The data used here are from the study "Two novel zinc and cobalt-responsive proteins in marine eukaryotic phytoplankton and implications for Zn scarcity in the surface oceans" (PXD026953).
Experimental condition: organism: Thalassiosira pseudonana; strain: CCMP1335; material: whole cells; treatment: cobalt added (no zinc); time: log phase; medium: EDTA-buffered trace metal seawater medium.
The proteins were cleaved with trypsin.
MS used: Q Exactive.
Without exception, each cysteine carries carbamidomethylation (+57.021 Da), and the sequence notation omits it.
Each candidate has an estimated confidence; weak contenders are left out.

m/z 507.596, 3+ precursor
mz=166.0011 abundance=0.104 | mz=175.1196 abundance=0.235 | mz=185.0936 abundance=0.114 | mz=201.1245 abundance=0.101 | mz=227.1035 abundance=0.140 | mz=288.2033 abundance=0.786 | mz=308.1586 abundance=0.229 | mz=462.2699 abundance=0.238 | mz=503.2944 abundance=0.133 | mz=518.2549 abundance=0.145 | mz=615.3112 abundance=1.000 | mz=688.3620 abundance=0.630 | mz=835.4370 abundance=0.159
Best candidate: KGYIPEFAPDDLR (0.99)
Elemental formula: C70H105N17O21 | Matched intensity: 89% | Bonds covered: 7 of 12 | Neutral mass: 1519.766 Da | Stretches of unproven order: K1-I4, P5-E6
Matched peaks: 175.1196 (y1) | 227.1035 (internal PE) | 288.2033 (y2) | 308.1586 (y5²⁺) | 462.2699 (b4) | 518.2549 (y4) | 615.3112 (y5) | 688.3620 (b6) | 835.4370 (b7)